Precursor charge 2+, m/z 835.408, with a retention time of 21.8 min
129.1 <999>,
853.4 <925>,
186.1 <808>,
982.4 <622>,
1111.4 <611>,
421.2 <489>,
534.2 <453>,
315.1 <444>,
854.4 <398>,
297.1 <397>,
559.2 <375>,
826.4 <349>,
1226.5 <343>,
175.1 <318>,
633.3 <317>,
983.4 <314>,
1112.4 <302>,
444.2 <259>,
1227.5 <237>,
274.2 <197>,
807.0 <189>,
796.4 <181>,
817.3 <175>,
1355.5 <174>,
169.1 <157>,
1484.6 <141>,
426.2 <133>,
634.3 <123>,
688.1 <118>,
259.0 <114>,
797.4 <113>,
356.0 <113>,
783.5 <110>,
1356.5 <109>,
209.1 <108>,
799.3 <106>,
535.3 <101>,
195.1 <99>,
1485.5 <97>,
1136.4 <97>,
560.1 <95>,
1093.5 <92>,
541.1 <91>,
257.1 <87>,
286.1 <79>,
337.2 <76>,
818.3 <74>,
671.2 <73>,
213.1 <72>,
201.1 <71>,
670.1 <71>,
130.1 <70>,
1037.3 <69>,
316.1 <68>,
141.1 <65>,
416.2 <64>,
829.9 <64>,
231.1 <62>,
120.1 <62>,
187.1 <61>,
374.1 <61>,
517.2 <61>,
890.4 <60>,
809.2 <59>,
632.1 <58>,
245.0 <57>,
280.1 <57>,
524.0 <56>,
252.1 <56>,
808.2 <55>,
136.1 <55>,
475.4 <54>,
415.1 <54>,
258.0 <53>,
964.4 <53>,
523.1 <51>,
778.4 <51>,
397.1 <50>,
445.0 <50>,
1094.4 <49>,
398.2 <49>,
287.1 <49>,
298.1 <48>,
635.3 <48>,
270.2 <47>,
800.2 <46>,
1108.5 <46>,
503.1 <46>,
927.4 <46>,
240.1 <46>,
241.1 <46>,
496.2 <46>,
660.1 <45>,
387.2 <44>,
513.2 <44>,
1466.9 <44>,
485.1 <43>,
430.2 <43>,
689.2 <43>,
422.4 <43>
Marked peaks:
  120.1 imm. F
  136.1 imm. Y
  169.1 b2-NH3
  175.1 y1
  186.1 b2
  257.1 y2-NH3
  274.2 y2
  297.1 b3-H2O
  315.1 b3
  416.2 a4
  421.2 y3
  422.4 y3 M+1
  426.2 b4-H2O
  444.2 b4
  445.0 b4 M+1
  517.2 y4-NH3
  534.2 y4
  535.3 y4 M+1
  541.1 b5-H2O
  559.2 b5
  560.1 b5 M+1
  633.3 y5
  634.3 y5 M+1
  670.1 b6-H2O
  671.2 b6-NH3
  688.1 b6
  689.2 b6 M+1
  778.4 y6-H2O
  796.4 y6
  797.4 y6 M+1
  799.3 b7-H2O
  807.0 y13²⁺
  817.3 b7
  818.3 b7 M+1
  826.4 p-H2O²⁺
  853.4 y7
  854.4 y7 M+1
  964.4 y8-H2O
  982.4 y8
  983.4 y8 M+1
  1037.3 b9
  1093.5 y9-H2O
  1111.4 y9
  1112.4 y9 M+1
  1136.4 b10
  1226.5 y10
  1227.5 y10 M+1
  1355.5 y11
  1356.5 y11 M+1
  1484.6 y12
  1485.5 y12 M+1
Candidate peptides:
- GKEEDEEGYVLFVR 0.99
Mods: none
Molecular formula: C74H112N18O26
Monoisotopic mass: 1668.7995 Da
Explained intensity: 74%
Backbone bonds with an ion: 13 of 13
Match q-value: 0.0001
Precursor neutral mass: 1668.801 Da

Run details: The study covers Drosophila melanogaster and Homo sapiens. Conditions of this sample: strain: S2. Digestion protease: trypsin. The measurements were made on Orbitrap Fusion. Fragments were measured at unit resolution, so match them within 0.5 m/z.